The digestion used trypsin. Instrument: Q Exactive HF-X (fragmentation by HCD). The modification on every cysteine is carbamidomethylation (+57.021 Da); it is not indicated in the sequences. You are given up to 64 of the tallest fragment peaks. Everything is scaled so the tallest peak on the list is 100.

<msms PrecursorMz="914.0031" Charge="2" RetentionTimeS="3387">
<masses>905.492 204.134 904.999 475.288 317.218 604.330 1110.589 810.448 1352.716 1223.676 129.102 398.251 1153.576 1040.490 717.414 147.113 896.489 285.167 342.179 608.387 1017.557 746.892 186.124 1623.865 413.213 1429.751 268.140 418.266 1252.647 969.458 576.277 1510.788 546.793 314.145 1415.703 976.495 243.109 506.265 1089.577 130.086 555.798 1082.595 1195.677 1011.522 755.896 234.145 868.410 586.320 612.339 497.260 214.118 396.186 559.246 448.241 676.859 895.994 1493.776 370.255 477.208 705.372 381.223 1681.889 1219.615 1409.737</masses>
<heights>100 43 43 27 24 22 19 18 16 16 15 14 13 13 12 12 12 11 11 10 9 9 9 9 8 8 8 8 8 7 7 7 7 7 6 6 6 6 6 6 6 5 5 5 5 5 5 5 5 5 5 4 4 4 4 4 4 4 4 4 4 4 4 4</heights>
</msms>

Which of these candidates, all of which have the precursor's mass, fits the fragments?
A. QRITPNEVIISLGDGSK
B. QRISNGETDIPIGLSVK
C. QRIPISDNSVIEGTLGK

C
Matched b and y ion counts: 5 for A, 4 for B and 27 for C.

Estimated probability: 98%
Marked peaks: 905.492 = precursor-NH3(2+), 204.134 = y2, 904.999 = precursor-H2O(2+), 475.288 = y5, 317.218 = y3, 604.330 = y6, 1110.589 = b10, 810.448 = b7, 1352.716 = b12, 1223.676 = b11, 129.102 = y1-H2O, 398.251 = b3, 717.414 = y7, 147.113 = y1, 285.167 = b2, 608.387 = b5, 1017.557 = y10, 746.892 = b14-H2O(2+), 186.124 = y2-H2O, 1623.865 = b15, 1429.751 = y14, 268.140 = b2-NH3, 418.266 = y4, 1510.788 = b14, 546.793 = b10-H2O(2+), 506.265 = b9(2+), 130.086 = y1-NH3, 555.798 = b10(2+), 1082.595 = a10, 1195.677 = a11, 1011.522 = b9, 755.896 = b14(2+), 586.320 = y6-H2O, 612.339 = b11(2+), 497.260 = b9-H2O(2+), 676.859 = b12(2+), 370.255 = a3, 705.372 = b13(2+), 381.223 = b3-NH3, 1219.615 = y12, 1409.737 = b13
Apparently also in the isolation window: VNQAYVIATSM(+15.99)SVDVSK, charge 2, m/z 914.46; its peaks: 214.118 = b2, 234.145 = y2, 342.179 = b3, 413.213 = b4, 448.241 = y4, 576.277 = b5, 868.410 = y8, 969.458 = y9, 1040.490 = y10, 1153.576 = y11, 1252.647 = y12, 1415.703 = y13